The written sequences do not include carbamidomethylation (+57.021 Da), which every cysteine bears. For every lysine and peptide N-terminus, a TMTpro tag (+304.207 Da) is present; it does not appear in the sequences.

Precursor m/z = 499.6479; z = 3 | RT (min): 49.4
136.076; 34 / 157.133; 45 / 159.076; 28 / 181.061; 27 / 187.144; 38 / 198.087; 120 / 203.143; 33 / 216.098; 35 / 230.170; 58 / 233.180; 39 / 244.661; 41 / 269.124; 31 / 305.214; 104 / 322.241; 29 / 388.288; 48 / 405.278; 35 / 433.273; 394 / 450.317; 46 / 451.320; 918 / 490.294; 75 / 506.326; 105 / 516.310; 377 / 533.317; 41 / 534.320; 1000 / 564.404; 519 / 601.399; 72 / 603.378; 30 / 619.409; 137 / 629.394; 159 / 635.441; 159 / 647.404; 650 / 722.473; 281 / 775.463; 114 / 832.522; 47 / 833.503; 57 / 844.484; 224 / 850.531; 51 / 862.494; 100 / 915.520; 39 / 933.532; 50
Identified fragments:
y1 451.320
y2 564.404
y3 635.441
y4 722.473
y5 850.531
b1 433.273
b2 534.320
b3 647.404
b4 775.463
b5 862.494
b6 933.532
y5-H2O 832.522
y5-NH3 833.503
b2-H2O 516.310
b3-H2O 629.394
b5-H2O 844.484
b6-H2O 915.520
a1 405.278
a2 506.326
a3 619.409
internal-SA 159.076
internal-QS-H2O 198.087
internal-QS 216.098
tag ion 305.214
Possible identities:
1. QTLQSAIK (confident)
Mods: only the fixed ones
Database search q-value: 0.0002
Neutral mass: 1495.922 Da

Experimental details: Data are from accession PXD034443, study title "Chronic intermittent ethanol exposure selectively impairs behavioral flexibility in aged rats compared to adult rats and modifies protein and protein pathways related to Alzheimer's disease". Origin (species): Rattus norvegicus. Recorded for this sample: material: hippocampus; time: aged (70 weeks old at start); tmt mix: ethanol gavage and water gavage rats; fraction: 11. Digestion enzyme: trypsin. Spectra from Q Exactive HF.